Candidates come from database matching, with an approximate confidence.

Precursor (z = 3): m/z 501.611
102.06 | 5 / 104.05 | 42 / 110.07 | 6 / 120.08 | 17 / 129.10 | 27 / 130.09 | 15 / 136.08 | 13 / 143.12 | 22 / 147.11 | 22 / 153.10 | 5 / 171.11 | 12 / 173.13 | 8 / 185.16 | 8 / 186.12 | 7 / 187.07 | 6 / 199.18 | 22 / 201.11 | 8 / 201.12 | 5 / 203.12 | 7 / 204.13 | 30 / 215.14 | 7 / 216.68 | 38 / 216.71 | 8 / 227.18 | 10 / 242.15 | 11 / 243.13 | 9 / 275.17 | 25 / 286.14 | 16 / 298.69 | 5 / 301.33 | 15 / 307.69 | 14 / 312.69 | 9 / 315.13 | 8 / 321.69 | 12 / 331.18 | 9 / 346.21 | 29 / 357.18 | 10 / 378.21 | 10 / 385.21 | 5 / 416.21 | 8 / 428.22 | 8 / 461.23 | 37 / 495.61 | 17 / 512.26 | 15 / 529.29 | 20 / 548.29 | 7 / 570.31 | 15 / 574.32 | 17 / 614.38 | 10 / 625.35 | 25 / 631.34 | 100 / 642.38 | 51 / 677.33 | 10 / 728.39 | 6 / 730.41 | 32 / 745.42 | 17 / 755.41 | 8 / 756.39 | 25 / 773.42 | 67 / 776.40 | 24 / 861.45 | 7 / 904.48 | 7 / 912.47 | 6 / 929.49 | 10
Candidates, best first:
- QMRILMVGLDAAGK [99%]
PTMs: none | Molecular formula: C64H115N19O18S2 | Bond coverage: 11 of 13 | Observed mass: 1501.811 Da | Order not fixed by the main ion series: Q1-R3
Fragment matches: 104.05 [M immonium]; 129.10 [y1-H2O]; 130.09 [y1-NH3]; 143.12 [internal-GL-CO]; 147.11 [y1]; 171.11 [internal-GL]; 186.12 [y2-H2O]; 187.07 [internal-DA]; 199.18 [internal-IL-CO]; 204.13 [y2]; 227.18 [internal-IL]; 275.17 [y3]; 286.14 [internal-GLD]; 312.69 [b5-H2O^2]; 315.13 [internal-DAAG]; 321.69 [b5^2]; 346.21 [y4]; 357.18 [internal-GLDA]; 378.21 [b6-H2O^2]; 385.21 [internal-VGLD]; 416.21 [b3]; 461.23 [y5]; 495.61 [precursor-H2O^3]; 512.26 [b4-NH3]; 529.29 [b4]; 570.31 [b10-H2O^2]; 574.32 [y6]; 614.38 [a5]; 625.35 [b5-NH3]; 631.34 [y7]; 642.38 [b5]; 730.41 [y8]; 745.42 [a6]; 755.41 [b6-H2O]; 756.39 [b6-NH3]; 773.42 [b6]; 861.45 [y9]; 912.47 [b8-NH3]

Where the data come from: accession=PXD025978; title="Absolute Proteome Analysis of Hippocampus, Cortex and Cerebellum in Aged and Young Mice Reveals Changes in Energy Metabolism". Origin (species): Mus musculus. Sample conditions: strain: C57BL/10J; extract: SDS lysate, MED FASP LysC and trypsin digest. Protease: trypsin. How were the spectra acquired? On Q Exactive HF, using HCD.